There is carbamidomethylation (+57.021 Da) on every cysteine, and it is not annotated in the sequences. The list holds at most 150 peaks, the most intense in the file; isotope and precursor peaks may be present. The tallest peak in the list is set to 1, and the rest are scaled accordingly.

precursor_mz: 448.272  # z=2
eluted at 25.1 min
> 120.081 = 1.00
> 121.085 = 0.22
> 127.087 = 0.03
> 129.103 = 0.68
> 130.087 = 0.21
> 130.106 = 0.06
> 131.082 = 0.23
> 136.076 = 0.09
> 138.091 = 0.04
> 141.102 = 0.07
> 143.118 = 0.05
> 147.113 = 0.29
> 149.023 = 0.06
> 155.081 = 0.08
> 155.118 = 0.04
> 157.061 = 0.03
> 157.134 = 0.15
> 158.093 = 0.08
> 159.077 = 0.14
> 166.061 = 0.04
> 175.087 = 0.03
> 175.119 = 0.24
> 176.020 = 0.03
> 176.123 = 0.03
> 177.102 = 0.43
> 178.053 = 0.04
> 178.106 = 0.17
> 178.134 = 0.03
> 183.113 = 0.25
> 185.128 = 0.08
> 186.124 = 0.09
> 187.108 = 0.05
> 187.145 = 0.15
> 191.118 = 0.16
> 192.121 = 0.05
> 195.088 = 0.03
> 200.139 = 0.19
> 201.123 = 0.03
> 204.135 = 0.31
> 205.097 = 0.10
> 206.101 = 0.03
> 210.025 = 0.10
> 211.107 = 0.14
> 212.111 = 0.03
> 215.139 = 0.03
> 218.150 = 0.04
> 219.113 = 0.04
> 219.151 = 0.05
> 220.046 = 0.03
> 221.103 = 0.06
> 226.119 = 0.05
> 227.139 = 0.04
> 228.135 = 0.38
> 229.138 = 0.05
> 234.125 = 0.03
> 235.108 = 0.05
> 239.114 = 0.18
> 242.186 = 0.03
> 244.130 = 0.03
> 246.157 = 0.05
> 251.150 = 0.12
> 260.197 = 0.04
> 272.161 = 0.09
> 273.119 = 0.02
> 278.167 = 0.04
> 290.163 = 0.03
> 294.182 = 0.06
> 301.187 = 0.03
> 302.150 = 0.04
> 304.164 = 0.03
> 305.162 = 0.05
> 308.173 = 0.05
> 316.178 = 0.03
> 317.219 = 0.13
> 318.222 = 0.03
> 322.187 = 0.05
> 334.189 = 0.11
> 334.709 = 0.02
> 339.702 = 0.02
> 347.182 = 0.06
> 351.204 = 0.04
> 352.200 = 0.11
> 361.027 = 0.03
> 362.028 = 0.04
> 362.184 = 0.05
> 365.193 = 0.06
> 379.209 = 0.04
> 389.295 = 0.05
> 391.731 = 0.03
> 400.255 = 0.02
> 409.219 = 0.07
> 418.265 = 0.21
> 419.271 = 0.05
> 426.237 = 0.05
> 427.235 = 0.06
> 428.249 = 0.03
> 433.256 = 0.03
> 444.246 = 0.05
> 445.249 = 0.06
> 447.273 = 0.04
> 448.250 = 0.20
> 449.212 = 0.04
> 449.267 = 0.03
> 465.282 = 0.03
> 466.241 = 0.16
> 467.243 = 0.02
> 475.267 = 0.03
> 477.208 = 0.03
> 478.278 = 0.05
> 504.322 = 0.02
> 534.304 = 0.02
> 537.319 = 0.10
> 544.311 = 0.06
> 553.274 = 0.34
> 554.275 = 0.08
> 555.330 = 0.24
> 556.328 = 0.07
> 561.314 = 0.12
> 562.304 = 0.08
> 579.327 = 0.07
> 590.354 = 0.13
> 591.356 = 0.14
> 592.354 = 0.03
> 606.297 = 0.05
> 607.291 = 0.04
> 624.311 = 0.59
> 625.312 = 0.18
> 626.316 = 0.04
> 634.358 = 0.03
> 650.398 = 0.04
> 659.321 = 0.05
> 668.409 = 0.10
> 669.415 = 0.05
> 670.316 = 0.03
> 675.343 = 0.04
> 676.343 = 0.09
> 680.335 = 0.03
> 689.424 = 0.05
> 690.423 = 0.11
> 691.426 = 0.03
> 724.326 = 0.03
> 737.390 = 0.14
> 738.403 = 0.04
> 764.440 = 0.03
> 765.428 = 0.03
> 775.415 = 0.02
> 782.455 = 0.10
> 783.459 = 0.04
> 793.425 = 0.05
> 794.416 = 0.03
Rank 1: LNIHTIGK (99%)
PTMs: none
Calculated mass: 894.5287 Da
Matched intensity: 35%
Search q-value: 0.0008
Order not shown by the fragments: none
Annotation: 147.113 y1+ +K, 204.135 y2+ +G, 317.219 y3+ +I, 418.265 y4+ +T, 555.330 y5+ +H, 278.167 y5++, 668.409 y6+ +I, 334.709 y6++, 782.455 y7+ +N, 391.731 y7++, 228.135 b2+ +LN, 478.278 b4+ +IH, 579.327 b5+ +T, 290.163 b5++, 129.103 y1-H2O+, 130.087 y1-NH3+, 186.124 y2-H2O+, 187.108 y2-NH3+, 400.255 y4-H2O+, 201.123 y4-NH3++, 537.319 y5-H2O+, 650.398 y6-H2O+, 764.440 y7-H2O+, 765.428 y7-NH3+, 211.107 b2-NH3+, 561.314 b5-H2O+, 562.304 b5-NH3+, 200.139 a2+, 272.161 TIG internal, 334.189 IHT-H2O internal, 352.200 IHT internal, 365.193 NIH internal, 409.219 HTIG internal, 465.282 IHTI internal, 466.241 NIHT internal, 130.106 y1-H2O+ iso1, 212.111 b2-NH3+ iso1, 229.138 b2+ iso1, 318.222 y3+ iso1, 419.271 y4+ iso1, 467.243 NIHT internal iso1, 669.415 y6+ iso1, 783.459 y7+ iso1

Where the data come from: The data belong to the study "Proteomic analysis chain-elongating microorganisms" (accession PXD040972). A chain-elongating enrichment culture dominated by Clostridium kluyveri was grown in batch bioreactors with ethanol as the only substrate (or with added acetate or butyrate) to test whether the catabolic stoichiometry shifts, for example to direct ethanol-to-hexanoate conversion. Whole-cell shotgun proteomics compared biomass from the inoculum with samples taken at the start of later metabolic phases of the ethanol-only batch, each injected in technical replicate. Conditions of this sample: organism: Clostridium kluyveri-dominated enrichment culture; material: cell pellet; medium: mineral medium. The protease used was trypsin. MS instrument: Q Exactive | fragmentation: HCD.